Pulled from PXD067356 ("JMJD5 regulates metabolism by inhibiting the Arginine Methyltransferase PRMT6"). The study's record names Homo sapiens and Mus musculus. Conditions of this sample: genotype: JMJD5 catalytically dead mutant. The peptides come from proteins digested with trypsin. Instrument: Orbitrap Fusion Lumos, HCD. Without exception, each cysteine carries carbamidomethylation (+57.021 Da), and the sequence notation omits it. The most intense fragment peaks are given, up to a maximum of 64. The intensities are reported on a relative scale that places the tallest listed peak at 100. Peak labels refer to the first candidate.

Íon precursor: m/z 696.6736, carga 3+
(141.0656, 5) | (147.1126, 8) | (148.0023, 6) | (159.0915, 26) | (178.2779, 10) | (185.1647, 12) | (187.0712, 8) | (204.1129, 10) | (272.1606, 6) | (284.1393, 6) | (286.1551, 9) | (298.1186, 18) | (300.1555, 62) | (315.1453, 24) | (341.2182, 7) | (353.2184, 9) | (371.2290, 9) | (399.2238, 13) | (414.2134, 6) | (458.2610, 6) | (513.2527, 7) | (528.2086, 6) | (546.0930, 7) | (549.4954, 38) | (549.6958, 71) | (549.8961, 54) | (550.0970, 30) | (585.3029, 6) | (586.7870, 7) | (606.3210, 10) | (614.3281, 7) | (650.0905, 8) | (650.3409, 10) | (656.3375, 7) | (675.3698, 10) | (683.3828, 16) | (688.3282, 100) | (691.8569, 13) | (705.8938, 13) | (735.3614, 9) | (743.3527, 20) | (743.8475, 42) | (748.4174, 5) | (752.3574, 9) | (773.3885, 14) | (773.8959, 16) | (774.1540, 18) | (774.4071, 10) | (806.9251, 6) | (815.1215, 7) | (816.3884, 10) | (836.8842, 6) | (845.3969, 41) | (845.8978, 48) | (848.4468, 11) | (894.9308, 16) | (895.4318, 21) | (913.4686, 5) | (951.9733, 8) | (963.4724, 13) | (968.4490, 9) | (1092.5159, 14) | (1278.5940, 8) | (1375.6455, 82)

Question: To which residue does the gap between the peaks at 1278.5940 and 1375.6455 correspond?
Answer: The two peaks differ by 97.0515; this matches proline (P), residue mass 97.0528.

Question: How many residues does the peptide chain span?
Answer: It has 17 residues.

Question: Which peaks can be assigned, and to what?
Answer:
688.3282	y11++
1375.6455	y11
300.1555	b3
845.8978	y13++ isotope
743.8475	y12-NH3++
845.3969	y13++
159.0915	W immonium
315.1453	int(WQ)
895.4318	y14++ isotope
743.3527	y12-H2O++
894.9308	y14++
1092.5159	y9
399.2238	b4
963.4724	y8
848.4468	y7
606.3210	y5
286.1551	int(VW)
371.2290	a4
735.3614	y6
752.3574	y12++
147.1126	y1
187.0712	b2
1278.5940	y10
528.2086	int(PWED)
836.8842	y13-NH3++
414.2134	int(VWQ)
272.1606	a3
284.1393	int(PW)
585.3029	b5

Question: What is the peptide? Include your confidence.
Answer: ADLVWQPWEDLESSREK (99%)

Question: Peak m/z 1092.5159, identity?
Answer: The ion y9 accounts for m/z 1092.5159: the last 9 residues (EDLESSREK), charge 1+.

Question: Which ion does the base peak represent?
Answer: Assignment for m/z 688.3282: y11++, i.e. the last 11 residues (PWEDLESSREK), charge 2+.

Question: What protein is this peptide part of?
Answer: Mitotic deacetylase-associated SANT domain protein (MIDEAS, Q6PJG2, Homo sapiens), residues 749 to 765.